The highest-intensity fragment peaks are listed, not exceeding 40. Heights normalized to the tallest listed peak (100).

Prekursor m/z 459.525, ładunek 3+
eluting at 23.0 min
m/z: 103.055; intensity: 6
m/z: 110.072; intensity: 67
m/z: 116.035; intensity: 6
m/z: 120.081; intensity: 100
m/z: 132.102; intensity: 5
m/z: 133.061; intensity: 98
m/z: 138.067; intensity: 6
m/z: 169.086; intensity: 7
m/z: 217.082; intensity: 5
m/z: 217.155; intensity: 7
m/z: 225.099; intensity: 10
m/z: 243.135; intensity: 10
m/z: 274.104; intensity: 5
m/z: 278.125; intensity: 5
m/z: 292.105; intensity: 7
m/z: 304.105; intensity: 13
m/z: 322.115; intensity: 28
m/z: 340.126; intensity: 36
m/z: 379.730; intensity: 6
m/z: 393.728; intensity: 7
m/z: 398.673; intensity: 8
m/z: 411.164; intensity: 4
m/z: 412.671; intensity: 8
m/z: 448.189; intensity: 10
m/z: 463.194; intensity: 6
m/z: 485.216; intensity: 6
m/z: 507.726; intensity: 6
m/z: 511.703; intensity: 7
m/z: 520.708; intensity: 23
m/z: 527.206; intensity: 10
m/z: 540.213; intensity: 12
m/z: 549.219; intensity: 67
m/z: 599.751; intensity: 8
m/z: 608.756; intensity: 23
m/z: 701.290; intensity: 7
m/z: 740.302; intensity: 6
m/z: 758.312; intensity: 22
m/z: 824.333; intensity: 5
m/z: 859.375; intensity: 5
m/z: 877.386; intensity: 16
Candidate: DSHPSYHTDGFN
Estimated probability: 0.99
Formula: C59H77N17O22 | Monoisotopic mass: 1375.5429 Da | Explained intensity: 72% | Backbone bonds with an ion: 6 of 11 | Protein: DnaJ homolog subfamily C member 5 (Dnajc5, P60904) | Residues: 187-198 | Species: Mus musculus | Stretches of unproven order: D1-H3, P4-H7
Peaks accounted for: 133.061 (y1 +N) | 340.126 (b3 +DSH) | 824.333 (b7) | 412.671 (b7 2+) | 463.194 (b8 2+ +T) | 520.708 (b9 2+ +D) | 549.219 (b10 2+ +G) | 116.035 (y1-NH3) | 322.115 (b3-H2O) | 511.703 (b9-H2O 2+) | 540.213 (b10-H2O 2+) | 217.082 (internal TD) | 225.099 (internal SH) | 274.104 (internal TDG) | 411.164 (internal HTDG) | 485.216 (internal HPSY) | 701.290 (internal PSYHTD) | 110.072 (imm(H)) | 120.081 (imm(F))

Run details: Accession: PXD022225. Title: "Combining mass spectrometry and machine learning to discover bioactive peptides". Sample source (organism): Mus musculus. The sample: material: brain; strain: C57BL/KS; genotype: Lepr db/+; health: lean control; time: age 15 weeks. Enzyme field: none; sample not digested. Fragmentation type: HCD.